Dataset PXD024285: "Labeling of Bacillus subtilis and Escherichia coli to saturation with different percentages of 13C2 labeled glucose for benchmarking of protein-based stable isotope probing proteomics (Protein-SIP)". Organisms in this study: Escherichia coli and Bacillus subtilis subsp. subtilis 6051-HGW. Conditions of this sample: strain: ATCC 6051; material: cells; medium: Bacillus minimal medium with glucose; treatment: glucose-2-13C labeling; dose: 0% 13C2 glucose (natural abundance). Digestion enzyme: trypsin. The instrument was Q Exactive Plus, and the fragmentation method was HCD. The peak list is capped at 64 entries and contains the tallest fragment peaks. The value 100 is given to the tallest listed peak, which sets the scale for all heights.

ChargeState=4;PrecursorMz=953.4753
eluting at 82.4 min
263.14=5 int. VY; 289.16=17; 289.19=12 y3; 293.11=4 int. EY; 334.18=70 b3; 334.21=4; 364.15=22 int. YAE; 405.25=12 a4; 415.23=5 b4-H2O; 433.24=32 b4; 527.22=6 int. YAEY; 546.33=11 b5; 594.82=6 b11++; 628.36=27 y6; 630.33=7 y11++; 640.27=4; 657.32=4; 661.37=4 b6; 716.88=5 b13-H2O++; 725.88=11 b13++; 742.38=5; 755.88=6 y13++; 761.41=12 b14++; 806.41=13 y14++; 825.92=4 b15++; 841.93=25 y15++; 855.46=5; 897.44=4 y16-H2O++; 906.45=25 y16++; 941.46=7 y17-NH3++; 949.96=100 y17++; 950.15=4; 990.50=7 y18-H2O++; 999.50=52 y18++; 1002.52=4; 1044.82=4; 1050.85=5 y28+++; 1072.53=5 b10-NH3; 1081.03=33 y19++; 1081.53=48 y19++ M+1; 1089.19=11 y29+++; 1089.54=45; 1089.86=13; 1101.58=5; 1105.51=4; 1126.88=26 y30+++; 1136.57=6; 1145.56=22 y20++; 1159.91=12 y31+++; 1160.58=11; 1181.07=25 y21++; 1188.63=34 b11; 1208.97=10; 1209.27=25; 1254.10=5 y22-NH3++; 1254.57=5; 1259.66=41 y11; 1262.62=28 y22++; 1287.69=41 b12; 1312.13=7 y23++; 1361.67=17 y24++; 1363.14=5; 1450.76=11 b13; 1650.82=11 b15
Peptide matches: {"SVFVLDENGKVVYAEYVSEATNHPNYEKPIEAAK": "near certain, 99%"}
Modified residues: none | Chemical formula: C172H260N42O56 | Monoisotopic mass: 3809.8788 Da | Mass error: -1.8 ppm | Explained intensity: 83% | Species: Bacillus subtilis | Order taken from the database: S1-F3, E7-K10, N22-H23, P24-K28, P29-E31, A32-K34